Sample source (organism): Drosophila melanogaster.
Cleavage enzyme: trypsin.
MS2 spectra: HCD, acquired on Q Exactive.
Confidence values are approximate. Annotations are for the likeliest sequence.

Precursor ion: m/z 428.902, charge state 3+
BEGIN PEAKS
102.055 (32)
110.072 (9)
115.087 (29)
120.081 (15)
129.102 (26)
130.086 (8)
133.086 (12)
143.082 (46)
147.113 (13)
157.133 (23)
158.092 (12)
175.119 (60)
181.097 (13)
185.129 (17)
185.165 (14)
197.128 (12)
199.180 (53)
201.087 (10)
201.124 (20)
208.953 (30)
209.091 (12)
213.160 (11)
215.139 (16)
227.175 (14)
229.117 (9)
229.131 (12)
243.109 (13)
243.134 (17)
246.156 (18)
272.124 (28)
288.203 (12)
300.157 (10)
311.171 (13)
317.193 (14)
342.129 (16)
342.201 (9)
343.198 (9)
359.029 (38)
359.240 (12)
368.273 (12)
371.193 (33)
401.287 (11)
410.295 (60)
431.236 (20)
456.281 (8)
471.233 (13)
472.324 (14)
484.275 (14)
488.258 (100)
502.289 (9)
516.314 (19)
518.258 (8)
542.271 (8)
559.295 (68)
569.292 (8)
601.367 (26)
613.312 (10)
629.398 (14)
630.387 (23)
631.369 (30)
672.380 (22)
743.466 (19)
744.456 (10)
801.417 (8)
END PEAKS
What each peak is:
  175.12 y1 +R
  246.16 y2 +A
  317.19 y3 +A
  431.24 y4 +N
  488.26 y5 +G
  559.30 y6 +A
  672.38 y7 +L
  801.42 y8 +E
  143.08 b2 +AA
  272.12 b3 +E
  371.19 b4 +V
  484.28 b5 +L
  158.09 y1-NH3
  229.13 y2-NH3
  471.23 y5-NH3
  542.27 y6-NH3
  115.09 a2
  343.20 a4
  456.28 a5
  243.11 int AGN
  300.16 int AEV
  342.20 int EVL
  102.06 imm E
Best candidate: AAEVLELAGNAAR
How sure: confident, 99%
Theoretical neutral mass: 1283.6834 Da; Bonds covered: 11 of 12; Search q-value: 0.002; Observed mass: 1283.684 Da; Order not fixed by the main ion series: none